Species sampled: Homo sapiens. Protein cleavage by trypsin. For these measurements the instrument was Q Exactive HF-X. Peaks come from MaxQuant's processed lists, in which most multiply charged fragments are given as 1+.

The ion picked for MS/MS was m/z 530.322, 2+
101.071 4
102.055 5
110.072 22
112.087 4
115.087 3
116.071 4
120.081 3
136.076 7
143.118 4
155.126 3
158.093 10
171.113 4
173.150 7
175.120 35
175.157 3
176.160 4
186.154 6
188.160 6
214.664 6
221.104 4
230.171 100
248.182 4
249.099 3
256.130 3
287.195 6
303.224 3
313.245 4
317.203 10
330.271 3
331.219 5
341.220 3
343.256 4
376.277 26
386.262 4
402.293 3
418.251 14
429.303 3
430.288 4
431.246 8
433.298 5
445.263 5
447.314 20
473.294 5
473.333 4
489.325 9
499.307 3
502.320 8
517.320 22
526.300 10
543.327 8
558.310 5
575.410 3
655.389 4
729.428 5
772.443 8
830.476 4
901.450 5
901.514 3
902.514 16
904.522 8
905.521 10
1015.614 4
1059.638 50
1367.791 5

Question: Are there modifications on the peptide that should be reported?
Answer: Yes, the peptide has a TMT 6/10/11-plex tag on the N-terminus.

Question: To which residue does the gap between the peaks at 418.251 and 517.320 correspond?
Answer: That is a gap of 99.069, so it matches valine (V) (residue mass 99.068).

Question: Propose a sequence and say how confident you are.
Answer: [TMT6plex]-TSVPTGLR (very high)

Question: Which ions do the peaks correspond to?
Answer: 112.087 imm. R-17 | 158.093 y(1)-17 | 175.120 y(1) | 230.171 tag ion | 256.130 internal-PTG | 303.224 a(1) | 331.219 b(1) | 418.251 b(2) | 489.325 a(3) | 499.307 b(3)-18 | 517.320 b(3) | 526.300 y(5)-17 | 543.327 y(5) | 729.428 y(7) | 772.443 b(6) | 1059.638 prec

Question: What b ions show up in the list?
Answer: b1, b2, b3 and b6.

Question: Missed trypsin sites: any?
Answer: Missed cleavages: none.

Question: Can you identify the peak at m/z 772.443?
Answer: The ion at m/z 772.443 is b(6), corresponding to the first 6 residues (TSVPTG), charge 1+.